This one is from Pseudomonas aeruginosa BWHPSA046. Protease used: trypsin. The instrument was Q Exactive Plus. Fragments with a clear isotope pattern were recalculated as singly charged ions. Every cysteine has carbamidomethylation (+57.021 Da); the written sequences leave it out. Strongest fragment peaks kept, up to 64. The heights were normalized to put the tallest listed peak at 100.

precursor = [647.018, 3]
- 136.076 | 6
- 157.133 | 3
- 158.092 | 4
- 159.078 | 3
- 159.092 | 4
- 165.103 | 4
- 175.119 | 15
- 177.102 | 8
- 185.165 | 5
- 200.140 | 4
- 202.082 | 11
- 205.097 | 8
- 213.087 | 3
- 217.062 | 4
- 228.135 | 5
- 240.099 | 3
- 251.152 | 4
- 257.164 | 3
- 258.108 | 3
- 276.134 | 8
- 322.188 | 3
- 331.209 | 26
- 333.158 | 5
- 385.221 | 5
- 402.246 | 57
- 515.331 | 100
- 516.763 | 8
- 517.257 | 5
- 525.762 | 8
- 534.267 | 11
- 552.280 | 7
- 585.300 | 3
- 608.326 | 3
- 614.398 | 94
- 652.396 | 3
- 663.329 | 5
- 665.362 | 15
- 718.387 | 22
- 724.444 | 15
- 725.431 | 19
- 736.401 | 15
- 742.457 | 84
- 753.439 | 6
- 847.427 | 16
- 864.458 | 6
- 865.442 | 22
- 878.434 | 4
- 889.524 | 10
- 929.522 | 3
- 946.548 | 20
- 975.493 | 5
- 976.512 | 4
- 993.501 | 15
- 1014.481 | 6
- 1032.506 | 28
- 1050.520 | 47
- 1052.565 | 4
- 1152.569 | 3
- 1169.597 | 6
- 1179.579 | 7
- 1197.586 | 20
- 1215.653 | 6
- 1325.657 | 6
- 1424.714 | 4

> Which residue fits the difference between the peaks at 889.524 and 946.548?
That is a gap of 57.024, so it matches glycine (G) (residue mass 57.021).

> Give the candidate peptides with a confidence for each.
1. ETALHLAEQGFQVIAGVR | 99%

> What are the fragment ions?
175.119 -> y1, 331.209 -> y3, 402.246 -> y4, 515.331 -> y5, 614.398 -> y6, 742.457 -> y7, 889.524 -> y8, 946.548 -> y9, 552.280 -> b5, 665.362 -> b6, 736.401 -> b7, 865.442 -> b8, 993.501 -> b9, 1050.520 -> b10, 525.762 -> b10^2, 1197.586 -> b11, 1325.657 -> b12, 663.329 -> b12^2, 1424.714 -> b13, 158.092 -> y1-NH3, 257.164 -> y2-NH3, 385.221 -> y4-NH3, 725.431 -> y7-NH3, 929.522 -> y9-NH3, 213.087 -> b2-H2O, 534.267 -> b5-H2O, 718.387 -> b7-H2O, 847.427 -> b8-H2O, 975.493 -> b9-H2O, 1032.506 -> b10-H2O, 516.763 -> b10-H2O^2, 1179.579 -> b11-H2O, 1169.597 -> a11, 177.102 -> internal-GF-CO, 200.140 -> internal-QV-CO, 205.097 -> internal-GF, 228.135 -> internal-QV, 240.099 -> internal-EQ-H2O, 251.152 -> internal-LH, 258.108 -> internal-EQ, 276.134 -> internal-FQ, 322.188 -> internal-ALH, 333.158 -> internal-QGF

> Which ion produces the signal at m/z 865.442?
Ion: b8. m/z: 865.442. Corresponds to the first 8 residues (ETALHLAE), charge 1+.

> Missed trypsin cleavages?
Missed sites: 0.

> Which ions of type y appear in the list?
y1, y3, y4, y5, y6, y7, y8 and y9.

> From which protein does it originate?
Diacetyl reductase [(S)-acetoin forming] (budC_1, A0A069Q716), residues 27 to 44; it is shared, with other genes numbering 3.